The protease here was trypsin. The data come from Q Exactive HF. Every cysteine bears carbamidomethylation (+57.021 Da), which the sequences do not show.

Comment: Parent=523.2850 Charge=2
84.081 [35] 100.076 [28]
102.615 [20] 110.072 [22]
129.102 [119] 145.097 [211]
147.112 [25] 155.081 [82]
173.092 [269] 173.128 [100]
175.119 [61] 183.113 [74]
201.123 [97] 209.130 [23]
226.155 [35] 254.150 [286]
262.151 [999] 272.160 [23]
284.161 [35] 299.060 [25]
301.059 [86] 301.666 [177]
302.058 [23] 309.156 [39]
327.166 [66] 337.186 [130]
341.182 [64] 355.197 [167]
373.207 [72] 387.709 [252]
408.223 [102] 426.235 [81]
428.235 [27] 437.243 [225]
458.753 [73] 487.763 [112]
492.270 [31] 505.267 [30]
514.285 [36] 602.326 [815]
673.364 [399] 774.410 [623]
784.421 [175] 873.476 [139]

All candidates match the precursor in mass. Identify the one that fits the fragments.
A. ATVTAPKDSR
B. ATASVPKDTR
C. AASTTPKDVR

The answer is A.

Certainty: 0.99
What each peak is:
84.081 → K-NH3 immonium
145.097 → a2
155.081 → b2-H2O
173.092 → b2
173.128 → int TV-CO
175.119 → y1
183.113 → int TV-H2O
201.123 → int TV
226.155 → int PK
254.150 → b3-H2O
262.151 → y2
272.160 → b3
301.666 → y5++
337.186 → y6++
341.182 → int PKD
355.197 → b4-H2O
373.207 → b4
387.709 → y7++
426.235 → b5-H2O
428.235 → y8-H2O++
437.243 → y8++
487.763 → y9++
505.267 → y4
514.285 → precursor-H2O++
602.326 → y5
673.364 → y6
774.410 → y7
784.421 → b8
873.476 → y8